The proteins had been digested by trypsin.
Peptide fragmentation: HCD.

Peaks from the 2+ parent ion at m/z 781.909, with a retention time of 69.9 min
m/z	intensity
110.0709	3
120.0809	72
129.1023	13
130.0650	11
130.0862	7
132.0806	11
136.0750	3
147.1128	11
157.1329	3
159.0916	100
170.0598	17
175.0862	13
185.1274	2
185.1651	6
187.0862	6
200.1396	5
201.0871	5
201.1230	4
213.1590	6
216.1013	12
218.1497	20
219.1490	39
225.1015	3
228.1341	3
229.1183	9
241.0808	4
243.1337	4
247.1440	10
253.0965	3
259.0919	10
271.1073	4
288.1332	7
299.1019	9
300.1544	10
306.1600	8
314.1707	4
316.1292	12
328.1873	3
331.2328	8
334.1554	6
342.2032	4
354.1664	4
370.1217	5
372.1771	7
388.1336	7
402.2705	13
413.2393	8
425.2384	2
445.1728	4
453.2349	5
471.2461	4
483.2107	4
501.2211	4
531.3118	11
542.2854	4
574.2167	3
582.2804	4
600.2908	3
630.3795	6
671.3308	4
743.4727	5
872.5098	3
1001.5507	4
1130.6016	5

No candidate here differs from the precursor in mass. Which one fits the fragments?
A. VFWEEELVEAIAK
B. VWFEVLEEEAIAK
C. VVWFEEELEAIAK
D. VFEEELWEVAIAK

VFWEEELVEAIAK, option A.

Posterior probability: 0.99
Marked peaks: [(120.08, "immonium F"), (129.10, "y1-H2O"), (130.09, "y1-NH3"), (147.11, "y1"), (157.13, "AI-CO internal"), (159.09, "immonium W"), (185.13, "AI internal"), (185.17, "LV-CO internal"), (200.14, "y2-H2O"), (201.09, "EA internal"), (201.12, "y2-NH3"), (213.16, "LV internal"), (218.15, "y2"), (219.15, "a2"), (229.12, "VE internal"), (241.08, "EE-H2O internal"), (243.13, "EL internal"), (247.14, "b2"), (259.09, "EE internal"), (288.13, "WE-CO internal"), (300.15, "VEA internal"), (306.16, "FW-CO internal"), (314.17, "EAI internal"), (316.13, "WE internal"), (331.23, "y3"), (334.16, "FW internal"), (342.20, "ELV internal"), (354.17, "EEL-H2O internal"), (370.12, "EEE-H2O internal"), (372.18, "EEL internal"), (388.13, "EEE internal"), (402.27, "y4"), (413.24, "LVEA internal"), (445.17, "WEE internal"), (471.25, "EELV internal"), (501.22, "EEEL internal"), (531.31, "y5"), (574.22, "WEEE internal"), (630.38, "y6"), (743.47, "y7"), (872.51, "y8"), (1001.55, "y9"), (1130.60, "y10")]